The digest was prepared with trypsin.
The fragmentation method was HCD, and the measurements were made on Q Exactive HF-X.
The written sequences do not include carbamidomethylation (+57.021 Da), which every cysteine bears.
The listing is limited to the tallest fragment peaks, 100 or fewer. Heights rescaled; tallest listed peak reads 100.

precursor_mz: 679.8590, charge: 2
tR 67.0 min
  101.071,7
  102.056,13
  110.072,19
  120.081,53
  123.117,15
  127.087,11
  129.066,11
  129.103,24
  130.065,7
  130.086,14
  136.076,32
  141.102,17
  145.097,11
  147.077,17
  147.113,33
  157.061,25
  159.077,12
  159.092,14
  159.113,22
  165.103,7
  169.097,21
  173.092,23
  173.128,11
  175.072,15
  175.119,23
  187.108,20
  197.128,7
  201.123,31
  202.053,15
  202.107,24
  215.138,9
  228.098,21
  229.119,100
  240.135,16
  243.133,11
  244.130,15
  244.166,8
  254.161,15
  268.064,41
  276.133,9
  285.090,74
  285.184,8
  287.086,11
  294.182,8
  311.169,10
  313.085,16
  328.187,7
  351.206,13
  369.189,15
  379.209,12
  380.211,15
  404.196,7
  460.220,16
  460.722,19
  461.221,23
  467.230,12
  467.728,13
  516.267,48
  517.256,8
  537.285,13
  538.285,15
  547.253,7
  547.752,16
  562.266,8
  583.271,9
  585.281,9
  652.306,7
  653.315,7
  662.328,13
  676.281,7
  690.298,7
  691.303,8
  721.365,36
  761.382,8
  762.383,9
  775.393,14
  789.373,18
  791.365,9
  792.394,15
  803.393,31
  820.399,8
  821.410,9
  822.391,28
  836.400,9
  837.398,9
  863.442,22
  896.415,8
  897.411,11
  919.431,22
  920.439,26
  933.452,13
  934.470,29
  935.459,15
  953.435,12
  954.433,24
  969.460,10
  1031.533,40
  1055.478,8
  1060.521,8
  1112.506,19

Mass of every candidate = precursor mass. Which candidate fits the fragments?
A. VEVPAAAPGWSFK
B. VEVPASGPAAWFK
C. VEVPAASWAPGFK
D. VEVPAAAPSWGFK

Final answer: D, VEVPAAAPSWGFK. b and y ions matched to peaks: 10 for A, 8 for B, 10 for C and 12 for D.

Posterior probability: 0.99
Labelled peaks:
102.056	Imm-E
120.081	Imm-F
129.103	y1-H2O
130.086	y1-NH3
147.113	y1
159.092	Imm-W
201.123	a2
229.119	b2
240.135	int PAA
294.182	y2
311.169	int PAAA
328.187	b3
351.206	y3
516.267	y10++
537.285	y4
721.365	y6
792.394	y7
863.442	y8
934.470	y9
1031.533	y10